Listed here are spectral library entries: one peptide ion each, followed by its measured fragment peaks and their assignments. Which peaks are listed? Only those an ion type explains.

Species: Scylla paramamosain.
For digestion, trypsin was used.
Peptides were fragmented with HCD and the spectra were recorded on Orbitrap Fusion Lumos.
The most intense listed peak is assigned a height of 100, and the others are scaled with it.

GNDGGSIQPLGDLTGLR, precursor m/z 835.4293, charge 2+
158.092 5 y(1)-NH3
172.072 5 b(2)
175.119 23 y(1)
183.149 9 PL-CO internal
211.144 5 PL internal
230.077 6 ND internal
242.150 6 IQ internal
268.166 4 PLG internal
270.072 5 b(3)-NH3
286.140 6 LGD internal
287.098 4 b(3)
327.093 6 b(4)-NH3
328.198 4 y(3)-NH3
345.224 7 y(3)
383.193 13 PLGD internal
429.245 4 y(4)-NH3
446.272 6 y(4)
471.146 4 b(6)-NH3
526.297 4 y(10)-H2O++
559.356 45 y(5)
674.382 4 y(6)
731.404 15 y(7)
844.489 8 y(8)
923.529 7 y(9)-H2O
924.514 6 y(9)-NH3
941.541 100 y(9)
1051.589 9 y(10)-H2O
1052.573 18 y(10)-NH3
1069.599 18 y(10)
1182.683 11 y(11)
1269.716 5 y(12)
Posterior probability: 99%

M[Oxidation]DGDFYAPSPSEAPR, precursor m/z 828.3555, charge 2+
112.087 16 R-NH3 immonium
120.081 47 F immonium
136.076 64 Y immonium
158.092 26 y(1)-NH3
175.119 93 y(1)
199.071 19 b(2)-CH4SO
255.145 32 y(2)-NH3
256.129 11 APS internal
263.070 25 b(2)
272.171 24 y(2)
296.124 11 PSE-H2O internal
314.135 34 PSE internal
343.210 24 y(3)
371.120 16 b(4)-CH4SO
385.172 25 PSEA internal
435.118 27 b(4)
656.335 23 y(6)
822.410 12 y(8)-H2O
840.420 100 y(8)
911.458 56 y(9)
1074.521 28 y(10)
1221.586 16 y(11)
Posterior probability: 99%